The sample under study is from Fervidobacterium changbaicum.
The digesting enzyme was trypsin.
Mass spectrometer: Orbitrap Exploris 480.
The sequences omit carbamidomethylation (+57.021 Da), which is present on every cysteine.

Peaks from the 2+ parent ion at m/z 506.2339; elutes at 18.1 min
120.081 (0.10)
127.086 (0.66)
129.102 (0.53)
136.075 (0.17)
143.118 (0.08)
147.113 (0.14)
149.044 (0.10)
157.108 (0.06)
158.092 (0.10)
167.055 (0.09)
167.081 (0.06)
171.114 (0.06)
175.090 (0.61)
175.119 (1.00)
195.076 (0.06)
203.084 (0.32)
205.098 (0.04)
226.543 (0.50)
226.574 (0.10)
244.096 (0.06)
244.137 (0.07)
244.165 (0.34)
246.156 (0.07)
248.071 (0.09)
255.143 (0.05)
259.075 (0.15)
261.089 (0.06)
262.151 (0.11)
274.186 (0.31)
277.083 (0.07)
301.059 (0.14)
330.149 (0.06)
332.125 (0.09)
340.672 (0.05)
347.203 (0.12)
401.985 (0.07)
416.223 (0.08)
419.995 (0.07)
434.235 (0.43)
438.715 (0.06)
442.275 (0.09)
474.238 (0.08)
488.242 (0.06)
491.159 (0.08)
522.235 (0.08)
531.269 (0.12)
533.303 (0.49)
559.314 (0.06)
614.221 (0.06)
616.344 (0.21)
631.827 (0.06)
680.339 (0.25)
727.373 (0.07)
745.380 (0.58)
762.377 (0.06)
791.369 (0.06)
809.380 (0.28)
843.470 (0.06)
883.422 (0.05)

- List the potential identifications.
  AMEM(ox)VSTAR - 99%

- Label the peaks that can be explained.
  y1-H2O 157.108
y1-NH3 158.092
a2 175.090
y1 175.119
b2 203.084
y2 246.156
b3 332.125
y6 2+ 340.672
y3 347.203
y4-H2O 416.223
y4 434.235
y5 533.303
y6-CH4SO 616.344
y6 680.339
y7-CH4SO 745.380
y7-H2O 791.369
y7 809.380

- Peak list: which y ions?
  y1, y2, y3, y4, y5, y6 and y7.

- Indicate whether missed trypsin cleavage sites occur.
  None were missed.

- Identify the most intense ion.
  The ion y1 gives the peak at m/z 175.119; it corresponds to the last residue (R), charge 1+.